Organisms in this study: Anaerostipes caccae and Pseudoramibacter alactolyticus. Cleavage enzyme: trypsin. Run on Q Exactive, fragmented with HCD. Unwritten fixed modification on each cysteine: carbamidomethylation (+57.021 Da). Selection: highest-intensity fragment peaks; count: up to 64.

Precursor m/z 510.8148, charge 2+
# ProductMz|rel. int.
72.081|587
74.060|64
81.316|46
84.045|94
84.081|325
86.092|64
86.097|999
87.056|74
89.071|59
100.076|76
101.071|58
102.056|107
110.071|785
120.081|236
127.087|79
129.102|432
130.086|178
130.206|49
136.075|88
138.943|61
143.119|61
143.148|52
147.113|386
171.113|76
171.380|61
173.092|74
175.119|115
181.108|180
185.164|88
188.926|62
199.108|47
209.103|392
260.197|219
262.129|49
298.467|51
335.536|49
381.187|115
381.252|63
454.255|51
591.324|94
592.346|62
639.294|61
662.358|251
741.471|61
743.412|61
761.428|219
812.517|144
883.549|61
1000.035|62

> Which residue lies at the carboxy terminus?
Lysine, K.

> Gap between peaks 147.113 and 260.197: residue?
The gap amounts to 113.084; the matching residue is leucine or isoleucine (L/I) at residue mass 113.084.

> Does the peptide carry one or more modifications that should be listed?
None.

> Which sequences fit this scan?
#1 HAATPIAVIK (near certain, 99%)

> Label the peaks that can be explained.
147.113 -> y1+; 260.197 -> y2+; 812.517 -> y8+; 209.103 -> b2+; 381.187 -> b4+; 591.324 -> b6+; 662.358 -> b7+; 761.428 -> b8+; 129.102 -> y1-H2O+; 130.086 -> y1-NH3+; 262.129 -> b3-H2O+; 743.412 -> b8-H2O+; 181.108 -> a2+; 143.119 -> int(AV-CO); 171.113 -> int(AV); 173.092 -> int(AT); 199.108 -> int(TP); 72.081 -> imm. V; 74.060 -> imm. T; 84.081 -> imm. K-NH3; 86.097 -> imm. L/I; 110.071 -> imm. H

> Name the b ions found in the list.
b2, b4, b6, b7 and b8.

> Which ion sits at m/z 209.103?
The ion observed at m/z 209.103 is b2+. It represents the first 2 residues (HA), charge 1+.

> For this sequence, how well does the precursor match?
The calculated m/z is 510.8137, so the error is +2.2 ppm.

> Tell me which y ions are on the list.
y1, y2 and y8.